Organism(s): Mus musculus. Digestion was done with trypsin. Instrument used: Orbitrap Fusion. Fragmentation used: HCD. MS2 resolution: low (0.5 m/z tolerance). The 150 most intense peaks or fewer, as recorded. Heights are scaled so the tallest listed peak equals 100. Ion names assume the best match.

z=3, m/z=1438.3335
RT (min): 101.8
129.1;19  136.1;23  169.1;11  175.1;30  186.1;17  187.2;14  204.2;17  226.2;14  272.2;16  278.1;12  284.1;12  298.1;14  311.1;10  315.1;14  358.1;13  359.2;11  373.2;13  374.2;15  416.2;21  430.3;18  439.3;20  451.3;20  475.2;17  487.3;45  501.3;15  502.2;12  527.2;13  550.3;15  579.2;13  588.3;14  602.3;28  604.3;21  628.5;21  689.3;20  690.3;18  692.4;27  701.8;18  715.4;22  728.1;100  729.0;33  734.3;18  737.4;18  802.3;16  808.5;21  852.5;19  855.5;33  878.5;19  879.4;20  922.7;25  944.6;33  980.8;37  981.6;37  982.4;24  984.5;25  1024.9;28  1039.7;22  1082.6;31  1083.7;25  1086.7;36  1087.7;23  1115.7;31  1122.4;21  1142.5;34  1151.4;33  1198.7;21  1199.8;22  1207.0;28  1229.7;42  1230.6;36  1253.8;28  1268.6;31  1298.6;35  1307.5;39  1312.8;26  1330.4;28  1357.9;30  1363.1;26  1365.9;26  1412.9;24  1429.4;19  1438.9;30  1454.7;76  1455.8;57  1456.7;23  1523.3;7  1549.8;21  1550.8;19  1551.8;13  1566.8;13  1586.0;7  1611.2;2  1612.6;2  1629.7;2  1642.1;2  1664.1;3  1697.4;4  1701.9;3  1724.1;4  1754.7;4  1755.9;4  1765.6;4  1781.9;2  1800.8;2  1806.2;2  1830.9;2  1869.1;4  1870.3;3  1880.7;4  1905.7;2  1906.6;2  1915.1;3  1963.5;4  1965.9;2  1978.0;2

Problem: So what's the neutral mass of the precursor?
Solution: Taking the proton mass 1.00728 off the m/z and then multiplying by 3 gives 4311.979 Da.

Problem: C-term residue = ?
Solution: R, arginine.

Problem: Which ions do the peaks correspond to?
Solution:
Imm-Y	136.1
y1	175.1
y4	416.2
b4	451.3
y5	487.3
b5	579.2
y6	602.3
b6	692.4
y7	715.4
y14++	728.1
b7	855.5
y8	878.5
b8	984.5
y10	1082.6
y10 iso1	1083.7
b20++	1115.7
y11	1229.7
b11	1268.6
y14	1454.7
y14 iso1	1455.8
y29++	1523.3
y17	1754.7
y17 iso1	1755.9

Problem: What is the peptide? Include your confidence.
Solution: FGMDKIYEGQVEVNGGEYNVESIDGQPGAFTCYLDAGLAR, probability 99%

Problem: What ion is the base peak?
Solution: m/z 728.1 corresponds to y14++, i.e. the last 14 residues (PGAFTCYLDAGLAR), charge 2+.